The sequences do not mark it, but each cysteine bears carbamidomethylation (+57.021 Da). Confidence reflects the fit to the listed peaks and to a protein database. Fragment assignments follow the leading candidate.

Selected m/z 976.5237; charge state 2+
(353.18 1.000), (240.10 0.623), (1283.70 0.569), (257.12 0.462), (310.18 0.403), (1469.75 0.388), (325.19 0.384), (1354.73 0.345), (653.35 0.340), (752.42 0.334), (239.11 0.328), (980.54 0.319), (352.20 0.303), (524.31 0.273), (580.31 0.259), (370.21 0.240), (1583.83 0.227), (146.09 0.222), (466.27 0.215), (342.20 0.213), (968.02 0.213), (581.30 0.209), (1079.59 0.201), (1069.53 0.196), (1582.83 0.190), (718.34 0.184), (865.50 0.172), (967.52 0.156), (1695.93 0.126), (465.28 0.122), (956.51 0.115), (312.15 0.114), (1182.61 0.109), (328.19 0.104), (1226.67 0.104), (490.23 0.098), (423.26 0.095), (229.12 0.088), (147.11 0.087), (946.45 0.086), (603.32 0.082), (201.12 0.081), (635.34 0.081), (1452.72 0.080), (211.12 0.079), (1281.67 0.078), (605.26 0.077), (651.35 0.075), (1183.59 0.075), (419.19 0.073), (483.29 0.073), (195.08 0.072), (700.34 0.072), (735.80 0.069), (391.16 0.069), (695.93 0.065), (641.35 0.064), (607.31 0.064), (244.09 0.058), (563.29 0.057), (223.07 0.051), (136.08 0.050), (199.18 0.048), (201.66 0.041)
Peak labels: 147.11 -> y1, 310.18 -> y2, 423.26 -> y3, 524.31 -> y4, 653.35 -> y5, 752.42 -> y6, 865.50 -> y7, 980.54 -> y8, 1079.59 -> y9, 1226.67 -> y10, 1283.70 -> y11, 1354.73 -> y12, 1469.75 -> y13, 1582.83 -> y14, 1695.93 -> y15, 257.12 -> b2, 370.21 -> b3, 483.29 -> b4, 635.34 -> y5-H2O, 1452.72 -> y13-NH3, 239.11 -> b2-H2O, 240.10 -> b2-NH3, 352.20 -> b3-H2O, 353.18 -> b3-NH3, 465.28 -> b4-H2O, 466.27 -> b4-NH3, 580.31 -> b5-H2O, 581.30 -> b5-NH3, 651.35 -> b6-H2O, 1069.53 -> b10-H2O, 1182.61 -> b11-H2O, 1183.59 -> b11-NH3, 1281.67 -> b12-H2O, 967.52 -> parent-H2O^2, 968.02 -> parent-NH3^2, 201.12 -> internal-LD-CO, 229.12 -> internal-LD, 244.09 -> internal-DAG, 328.19 -> internal-VDI, 342.20 -> internal-LLD, 391.16 -> internal-DAGF, 419.19 -> internal-GFVD, 136.08 -> Y immonium, 1583.83 -> y14 iso1
Peptide: QQLLDAGFVDIVETIYK - 99%
Mods: none
Molecular formula: C90H142N20O28
Monoisotopic mass: 1951.0302 Da
Precursor error: +1.3 ppm
Share of listed intensity explained: 83%
Backbone bonds with an ion: 15 of 16
Residues the ladder does not order: none

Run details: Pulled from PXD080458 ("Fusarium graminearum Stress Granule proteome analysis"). Organism: Fusarium graminearum. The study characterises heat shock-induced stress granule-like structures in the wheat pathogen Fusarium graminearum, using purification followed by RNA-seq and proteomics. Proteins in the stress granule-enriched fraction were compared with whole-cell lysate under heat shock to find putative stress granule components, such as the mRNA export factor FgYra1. Conditions of this sample: extract: stress granule-enriched fraction. Digestion was done with trypsin. The data come from Q Exactive.